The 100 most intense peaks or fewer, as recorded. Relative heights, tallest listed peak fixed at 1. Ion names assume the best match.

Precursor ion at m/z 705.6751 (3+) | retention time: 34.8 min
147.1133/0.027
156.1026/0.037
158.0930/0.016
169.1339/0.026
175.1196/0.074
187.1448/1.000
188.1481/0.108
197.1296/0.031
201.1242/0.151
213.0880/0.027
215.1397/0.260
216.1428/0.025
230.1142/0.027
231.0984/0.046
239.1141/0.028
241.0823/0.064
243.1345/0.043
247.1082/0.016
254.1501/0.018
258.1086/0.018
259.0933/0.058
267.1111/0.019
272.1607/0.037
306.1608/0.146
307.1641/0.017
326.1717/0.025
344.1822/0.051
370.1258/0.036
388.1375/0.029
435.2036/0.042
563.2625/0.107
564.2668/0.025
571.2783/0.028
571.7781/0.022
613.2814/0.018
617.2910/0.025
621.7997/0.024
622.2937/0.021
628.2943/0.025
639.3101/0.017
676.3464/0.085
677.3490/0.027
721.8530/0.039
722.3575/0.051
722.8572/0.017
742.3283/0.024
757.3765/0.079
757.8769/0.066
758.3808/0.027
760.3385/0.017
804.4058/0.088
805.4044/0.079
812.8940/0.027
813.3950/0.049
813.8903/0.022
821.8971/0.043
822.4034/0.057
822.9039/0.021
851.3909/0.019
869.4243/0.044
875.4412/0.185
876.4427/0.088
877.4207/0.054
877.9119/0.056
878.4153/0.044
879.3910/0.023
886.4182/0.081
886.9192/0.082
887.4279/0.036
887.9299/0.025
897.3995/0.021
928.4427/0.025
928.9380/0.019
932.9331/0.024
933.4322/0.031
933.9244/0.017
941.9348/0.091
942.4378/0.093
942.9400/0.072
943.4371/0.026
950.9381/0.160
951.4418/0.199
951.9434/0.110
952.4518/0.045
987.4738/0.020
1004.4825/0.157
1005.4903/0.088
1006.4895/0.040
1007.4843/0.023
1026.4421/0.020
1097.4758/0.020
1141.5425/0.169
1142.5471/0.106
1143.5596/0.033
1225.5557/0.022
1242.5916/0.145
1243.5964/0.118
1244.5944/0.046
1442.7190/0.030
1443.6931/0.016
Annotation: 175.1196 y1 +R; 306.1608 y2 +M; 435.2036 y3 +E; 563.2625 y4 +Q; 676.3464 y5 +I; 804.4058 y6 +Q; 875.4412 y7 +A; 1004.4825 y8 +E; 1141.5425 y9 +H; 571.2783 y9²⁺; 1242.5916 y10 +T; 621.7997 y10²⁺; 1442.7190 y11 +K(lac); 721.8530 y11²⁺; 757.3765 y12²⁺ +A; 821.8971 y13²⁺ +E; 886.4182 y14²⁺ +E; 950.9381 y15²⁺ +E; 215.1397 b2 +TL; 344.1822 b3 +E; 158.0930 y1-NH3; 1225.5557 y10-NH3; 613.2814 y10-NH3²⁺; 812.8940 y13-H2O²⁺; 877.4207 y14-H2O²⁺; 941.9348 y15-H2O²⁺; 197.1296 b2-H2O; 326.1717 b3-H2O; 187.1448 a2; 230.1142 internal-QE-CO; 231.0984 internal-EE-CO; 239.1141 internal-TH; 241.0823 internal-EE-H2O; 243.1345 internal-LE; 258.1086 internal-QE; 259.0933 internal-EE; 267.1111 internal-HE; 272.1607 internal-AK(lac); 370.1258 internal-EEE-H2O; 388.1375 internal-EEE; 188.1481 a2+i; 216.1428 b2+i; 307.1641 y2+i; 564.2668 y4+i; 571.7781 y9²⁺+i; 677.3490 y5+i; 722.3575 y11²⁺+i; 722.8572 y11²⁺+2i; 757.8769 y12²⁺+i; 758.3808 y12²⁺+2i; 805.4044 y6+i; 813.3950 y13-H2O²⁺+i; 813.8903 y13-H2O²⁺+2i; 822.4034 y13²⁺+i; 822.9039 y13²⁺+2i; 876.4427 y7+i; 886.9192 y14²⁺+i; 887.4279 y14²⁺+2i; 887.9299 y14²⁺+3i; 942.4378 y15-H2O²⁺+i; 942.9400 y15-H2O²⁺+2i; 943.4371 y15-H2O²⁺+3i; 951.4418 y15²⁺+i; 951.9434 y15²⁺+2i; 952.4518 y15²⁺+3i; 1005.4903 y8+i; 1006.4895 y8+2i; 1007.4843 y8+3i; 1142.5471 y9+i; 1143.5596 y9+2i; 1243.5964 y10+i; 1244.5944 y10+2i
Assignment: TLEEEAK(lac)THEAQIQEMR (confidence 0.75); other (confidence 0.25)
Measured neutral mass: 2114.003 Da

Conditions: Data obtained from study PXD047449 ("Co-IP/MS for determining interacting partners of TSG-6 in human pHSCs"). The material is from Homo sapiens. Recorded for this sample: material: primary hepatic stellate cells; treatment: vehicle (PBS); time: 1 h; extract: anti-His tag co-immunoprecipitation. The protease here was trypsin. Data were collected with HCD fragmentation on Orbitrap Fusion.